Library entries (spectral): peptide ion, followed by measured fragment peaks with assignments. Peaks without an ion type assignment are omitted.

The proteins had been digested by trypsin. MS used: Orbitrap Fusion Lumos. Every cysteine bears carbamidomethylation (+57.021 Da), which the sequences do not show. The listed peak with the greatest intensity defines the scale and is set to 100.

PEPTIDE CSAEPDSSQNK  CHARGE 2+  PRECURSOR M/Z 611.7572
- (1062.468 7%) "y10+"
- (975.434 19%) "y9+"
- (904.396 10%) "y8+"
- (886.387 9%) "y8-H2O+"
- (775.355 100%) "y7+"
- (758.333 8%) "y7-NH3+"
- (757.347 4%) "y7-H2O+"
- (678.306 7%) "y6+"
- (563.278 23%) "y5+"
- (515.204 6%) "int(PDSSQ)"
- (476.244 6%) "y4+"
- (448.150 7%) "b4+"
- (430.136 4%) "b4-H2O+"
- (420.155 4%) "a4+"
- (372.188 5%) "y3-NH3+"
- (319.106 36%) "b3+"
- (301.096 27%) "b3-H2O+"
- (288.117 3%) "int(SAE)"
- (261.155 7%) "y2+"
- (248.069 19%) "b2+"
- (230.059 9%) "b2-H2O+"
- (220.074 18%) "a2+"
- (213.087 4%) "int(PD)"
- (201.086 4%) "int(AE)"
- (133.043 15%) "a1+"
- (129.102 6%) "y1-H2O+"
Match confidence: probable